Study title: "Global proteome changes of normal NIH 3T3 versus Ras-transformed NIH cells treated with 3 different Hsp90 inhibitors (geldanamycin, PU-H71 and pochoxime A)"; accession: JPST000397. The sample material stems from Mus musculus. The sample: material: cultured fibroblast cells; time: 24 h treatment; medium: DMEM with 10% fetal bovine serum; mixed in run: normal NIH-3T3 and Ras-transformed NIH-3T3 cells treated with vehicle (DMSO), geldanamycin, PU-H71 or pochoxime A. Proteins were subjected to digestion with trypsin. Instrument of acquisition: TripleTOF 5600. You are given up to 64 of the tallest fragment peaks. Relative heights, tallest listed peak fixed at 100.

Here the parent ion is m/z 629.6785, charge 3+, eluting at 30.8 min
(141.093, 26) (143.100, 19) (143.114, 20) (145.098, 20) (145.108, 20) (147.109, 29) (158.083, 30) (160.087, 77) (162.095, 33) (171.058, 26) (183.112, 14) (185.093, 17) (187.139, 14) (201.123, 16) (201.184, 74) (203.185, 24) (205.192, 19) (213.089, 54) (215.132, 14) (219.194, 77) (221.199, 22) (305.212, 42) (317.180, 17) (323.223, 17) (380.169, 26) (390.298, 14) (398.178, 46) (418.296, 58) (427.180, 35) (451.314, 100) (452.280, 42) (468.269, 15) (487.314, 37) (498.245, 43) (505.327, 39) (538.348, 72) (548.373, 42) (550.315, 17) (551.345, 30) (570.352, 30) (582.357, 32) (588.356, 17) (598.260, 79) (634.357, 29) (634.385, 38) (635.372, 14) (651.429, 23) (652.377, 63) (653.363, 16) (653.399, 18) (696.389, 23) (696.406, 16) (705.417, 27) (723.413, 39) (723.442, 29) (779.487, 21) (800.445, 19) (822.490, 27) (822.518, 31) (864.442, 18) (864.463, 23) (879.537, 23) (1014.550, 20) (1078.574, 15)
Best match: [iTRAQ8plex]-ISM[Oxidation]PDVDLNMK[iTRAQ8plex]
Chance of being right: 0.99
Alternatives: n/a
Mods: an iTRAQ 8-plex tag on the N-terminus, oxidation on M3 and an iTRAQ 8-plex tag on K11; Chemical formula: C67[13C]14H139N19[15N]2O25S2; Error: +1.8 ppm; Intensity explained: 20%; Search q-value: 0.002; From protein: AHNAK nucleoprotein (Ahnak, E9Q616); Position in protein: 1194-1204; Neutral mass: 1886.014 Da; Stretches of unproven order: M3-D5, V6-L8
Peak annotations: 451.314 y1, 418.296 b1, 305.212 whole tag, 505.327 b2, 487.314 b2-H2O, 582.357 y2, 634.357 b3-H2O, 800.445 b5-CH4SO, 864.442 b5, 696.406 y3, 390.298 a1